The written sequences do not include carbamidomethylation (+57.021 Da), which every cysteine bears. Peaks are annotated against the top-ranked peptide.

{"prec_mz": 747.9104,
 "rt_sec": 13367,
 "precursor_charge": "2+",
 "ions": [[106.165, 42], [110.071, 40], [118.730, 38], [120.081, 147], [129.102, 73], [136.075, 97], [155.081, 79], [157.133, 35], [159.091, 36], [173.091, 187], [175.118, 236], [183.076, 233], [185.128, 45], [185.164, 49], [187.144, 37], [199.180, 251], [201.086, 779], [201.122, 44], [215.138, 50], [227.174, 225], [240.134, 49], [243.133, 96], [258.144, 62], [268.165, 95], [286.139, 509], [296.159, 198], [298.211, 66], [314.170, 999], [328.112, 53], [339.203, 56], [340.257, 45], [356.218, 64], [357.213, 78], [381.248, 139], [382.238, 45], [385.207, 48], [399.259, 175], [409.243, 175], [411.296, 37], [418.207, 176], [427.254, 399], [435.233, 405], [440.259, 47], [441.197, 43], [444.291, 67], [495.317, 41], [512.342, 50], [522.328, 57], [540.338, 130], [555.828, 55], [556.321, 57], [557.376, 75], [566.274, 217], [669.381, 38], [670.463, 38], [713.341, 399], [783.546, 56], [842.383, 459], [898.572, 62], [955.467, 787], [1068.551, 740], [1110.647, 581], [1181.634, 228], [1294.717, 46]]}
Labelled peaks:
175.118: y1+
435.233: y3+
566.274: y4+
713.341: y5+
842.383: y6+
955.467: y7+
1068.551: y8+
1181.634: y9+
1294.717: y10+
201.086: b2+
314.170: b3+
427.254: b4+
540.338: b5+
418.207: y3-NH3+
183.076: b2-H2O+
296.159: b3-H2O+
409.243: b4-H2O+
522.328: b5-H2O+
173.091: a2+
399.259: a4+
512.342: a5+
157.133: int. AL-CO
185.128: int. AL
199.180: int. LI-CO
215.138: int. LE-CO
227.174: int. LI
243.133: int. LE
298.211: int. ALI
340.257: int. LII
356.218: int. ILE
411.296: int. ALII
120.081: imm(F)
136.075: imm(Y)
Peptide call: EALIILEFMPYR
Match confidence: strong
Calculated monoisotopic mass: 1493.7952 Da; Intensity explained: 75%; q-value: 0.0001; Neutral mass: 1493.806 Da; Order not shown by the fragments: E1-A2, P10-Y11

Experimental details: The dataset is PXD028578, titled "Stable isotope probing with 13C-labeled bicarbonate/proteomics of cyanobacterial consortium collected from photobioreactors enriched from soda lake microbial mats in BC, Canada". Enzymatic digestion was performed using trypsin. Setup: Q Exactive, HCD.